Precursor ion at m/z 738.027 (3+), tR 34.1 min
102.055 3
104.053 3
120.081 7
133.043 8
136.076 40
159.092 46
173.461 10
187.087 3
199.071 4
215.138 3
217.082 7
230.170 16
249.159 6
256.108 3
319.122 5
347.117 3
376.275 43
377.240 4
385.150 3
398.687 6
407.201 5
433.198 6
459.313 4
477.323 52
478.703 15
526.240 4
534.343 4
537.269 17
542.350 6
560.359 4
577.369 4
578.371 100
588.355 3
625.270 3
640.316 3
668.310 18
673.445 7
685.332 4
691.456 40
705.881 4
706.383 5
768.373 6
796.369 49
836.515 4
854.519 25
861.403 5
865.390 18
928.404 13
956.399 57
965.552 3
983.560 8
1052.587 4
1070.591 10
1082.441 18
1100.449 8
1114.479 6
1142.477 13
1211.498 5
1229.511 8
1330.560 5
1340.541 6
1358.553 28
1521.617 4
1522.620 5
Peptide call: (+229.16)-FC(+57.02)MQC(+57.02)WSEYLTTK(+229.16) - 0.99
Modifications: a TMT 6/10/11-plex tag on the N-terminus, carbamidomethylation on C2, carbamidomethylation on C5 and a TMT 6/10/11-plex tag on K13 | Elemental formula: C93[13C]8H152N20[15N]2O27S3 | Calculated mass: 2211.0568 Da | Share of listed intensity explained: 83% | Bonds covered: 12 of 12 | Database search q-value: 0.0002 | Protein's organism: Homo sapiens
Fragment assignments: y3 at 578.371, b5 at 956.399, y2 at 477.323, b4 at 796.369, imm(W) at 159.092, y1 at 376.275, imm(Y) at 136.076, y4 at 691.456, b8 at 1358.553, y5 at 854.519, b3 at 668.310, b2 at 537.269, whole tag at 230.170, b6 at 1142.477, a5 at 928.404, y7 at 1070.591, b7 at 1229.511, y6 at 983.560, imm(C(cam)) at 133.043, y4-H2O at 673.445, imm(F) at 120.081, internal SE at 217.082, a4 at 768.373, b8-H2O at 1340.541, a6 at 1114.479, b7-H2O at 1211.498, internal C(+57.02)W-CO at 319.122, b9 isotope at 1522.620, a8 at 1330.560, b1 at 377.240, b9 at 1521.617, internal SE-H2O at 199.071, y7-H2O at 1052.587, y3-H2O at 560.359, y5-H2O at 836.515, y2-H2O at 459.313, y6-H2O at 965.552, internal C(+57.02)W at 347.117, imm(M) at 104.053, imm(E) at 102.055, internal LT at 215.138, a3 at 640.316

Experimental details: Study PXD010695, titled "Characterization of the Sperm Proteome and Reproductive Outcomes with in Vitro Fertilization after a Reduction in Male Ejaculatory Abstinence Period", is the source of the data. organism=Homo sapiens. The sample: material: sperm from semen; clinical group: normal. The digest was prepared with trypsin. Acquired on Orbitrap Fusion with HCD.